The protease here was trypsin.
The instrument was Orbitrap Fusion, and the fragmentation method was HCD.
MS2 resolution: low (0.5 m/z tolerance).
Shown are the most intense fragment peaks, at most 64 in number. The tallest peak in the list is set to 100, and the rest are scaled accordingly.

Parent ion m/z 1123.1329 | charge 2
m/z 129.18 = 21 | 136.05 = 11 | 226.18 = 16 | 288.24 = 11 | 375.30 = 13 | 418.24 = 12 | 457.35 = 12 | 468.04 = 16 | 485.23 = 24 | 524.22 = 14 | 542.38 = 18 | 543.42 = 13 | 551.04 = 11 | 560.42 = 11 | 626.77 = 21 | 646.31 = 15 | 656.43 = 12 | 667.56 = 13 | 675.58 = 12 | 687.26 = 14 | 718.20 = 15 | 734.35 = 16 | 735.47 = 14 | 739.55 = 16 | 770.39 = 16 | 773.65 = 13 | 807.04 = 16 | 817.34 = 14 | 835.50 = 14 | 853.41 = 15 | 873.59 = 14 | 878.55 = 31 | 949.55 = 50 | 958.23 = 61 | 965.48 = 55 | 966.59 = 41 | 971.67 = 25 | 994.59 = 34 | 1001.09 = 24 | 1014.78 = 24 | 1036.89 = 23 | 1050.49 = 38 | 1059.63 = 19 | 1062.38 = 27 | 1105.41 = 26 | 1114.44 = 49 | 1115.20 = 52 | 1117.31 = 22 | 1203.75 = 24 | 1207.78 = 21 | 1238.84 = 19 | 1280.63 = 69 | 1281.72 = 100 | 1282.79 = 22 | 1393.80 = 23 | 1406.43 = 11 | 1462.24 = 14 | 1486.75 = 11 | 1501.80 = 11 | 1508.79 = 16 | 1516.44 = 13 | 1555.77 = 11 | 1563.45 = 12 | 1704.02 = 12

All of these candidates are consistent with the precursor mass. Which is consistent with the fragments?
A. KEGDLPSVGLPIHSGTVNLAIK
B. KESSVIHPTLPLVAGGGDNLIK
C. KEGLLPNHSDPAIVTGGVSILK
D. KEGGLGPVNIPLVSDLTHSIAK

D, peptide KEGGLGPVNIPLVSDLTHSIAK. How many b and y ions does each candidate match? 4 for A, 4 for B, 5 for C and 14 for D.

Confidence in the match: 99%
Ions assigned: y12 = 1280.63, b19^2+ = 958.23, b10 = 965.48, prec-H2O^2+ = 1114.44, b10 isotope = 966.59, b21^2+ or y21-H2O^2+ = 1050.49, y20^2+ = 994.59, b5 = 485.23, y13 = 1393.80, b6 = 542.38, b6-H2O = 524.22, b9-NH3 = 835.50, y16 = 1704.02, y6 = 656.43, y4 = 418.24